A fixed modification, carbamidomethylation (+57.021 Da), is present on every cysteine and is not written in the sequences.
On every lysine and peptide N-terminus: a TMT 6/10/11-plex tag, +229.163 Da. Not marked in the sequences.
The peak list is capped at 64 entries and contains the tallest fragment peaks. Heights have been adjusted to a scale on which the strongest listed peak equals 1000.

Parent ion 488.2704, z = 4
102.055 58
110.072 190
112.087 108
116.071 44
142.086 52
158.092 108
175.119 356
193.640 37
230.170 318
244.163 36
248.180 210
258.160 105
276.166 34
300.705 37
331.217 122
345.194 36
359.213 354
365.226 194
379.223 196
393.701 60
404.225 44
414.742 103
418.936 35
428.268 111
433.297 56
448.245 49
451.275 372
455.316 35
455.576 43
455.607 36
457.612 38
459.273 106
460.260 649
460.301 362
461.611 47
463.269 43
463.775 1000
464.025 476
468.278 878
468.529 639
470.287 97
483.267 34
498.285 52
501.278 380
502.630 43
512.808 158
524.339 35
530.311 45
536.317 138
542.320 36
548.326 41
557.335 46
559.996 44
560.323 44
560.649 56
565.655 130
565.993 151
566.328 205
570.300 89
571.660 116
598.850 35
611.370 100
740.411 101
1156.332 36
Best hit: REIEAPKS[Phospho]PGTAR (very strong, 99%)
Molecular formula: C75[13C]8H143N22[15N]2O27P | Calculated mass: 1949.0501 Da | Explained intensity: 40% | Protein: Synaptojanin-1 (Synj1, Q8CHC4) | Residues: 1153-1165 | Protein's organism: Mus musculus | Precursor neutral mass: 1949.052 Da
Identified fragments:
102.055 58 <imm. E>
110.072 190 <n/a>
112.087 108 <imm. R-NH3>
116.071 44 <n/a>
142.086 52 <n/a>
158.092 108 <y1-NH3>
175.119 356 <y1>
193.640 37 <b1 2+>
230.170 318 <tag ion>
244.163 36 <n/a>
248.180 210 <n/a>
258.160 105 <b2 2+>
276.166 34 <n/a>
300.705 37 <n/a>
331.217 122 <n/a>
345.194 36 <n/a>
359.213 354 <n/a>
365.226 194 <n/a>
379.223 196 <b4 2+>
393.701 60 <n/a>
404.225 44 <y4>
414.742 103 <b5 2+>
418.936 35 <n/a>
428.268 111 <b7 3+>
433.297 56 <n/a>
448.245 49 <n/a>
451.275 372 <n/a>
455.316 35 <n/a>
455.576 43 <n/a>
455.607 36 <n/a>
457.612 38 <n/a>
459.273 106 <n/a>
460.260 649 <n/a>
460.301 362 <n/a>
461.611 47 <n/a>
463.269 43 <b6 2+>
463.775 1000 <precursor-H3PO4 4+>
464.025 476 <precursor-H3PO4 4+ 13C>
468.278 878 <n/a>
468.529 639 <n/a>
470.287 97 <n/a>
483.267 34 <y5-H2O>
498.285 52 <b2-NH3>
501.278 380 <y5>
502.630 43 <n/a>
512.808 158 <y8-H3PO4 2+>
524.339 35 <n/a>
530.311 45 <n/a>
536.317 138 <n/a>
542.320 36 <n/a>
548.326 41 <y9-H3PO4 2+>
557.335 46 <n/a>
559.996 44 <n/a>
560.323 44 <n/a>
560.649 56 <n/a>
565.655 130 <n/a>
565.993 151 <n/a>
566.328 205 <n/a>
570.300 89 <y6-H3PO4>
571.660 116 <n/a>
598.850 35 <n/a>
611.370 100 <b3-NH3>
740.411 101 <b4-NH3>
1156.332 36 <n/a>

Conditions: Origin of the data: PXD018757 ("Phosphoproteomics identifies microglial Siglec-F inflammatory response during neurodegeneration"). Species of origin: Mus musculus. Phosphoproteomics of mouse models of neurodegeneration (CK-p25, 5XFAD, Tau P301S) in hippocampus and cortex, compared with wild-type or control mice. TMT-multiplexed peptides were enriched for phosphotyrosine, MAPK/CDK substrate motifs or global phosphopeptides. Conditions of this sample: method: TMT labelled, phosphopeptide enrichment, LC-MS/MS. Protein cleavage by trypsin. For these spectra the fragmentation method was HCD.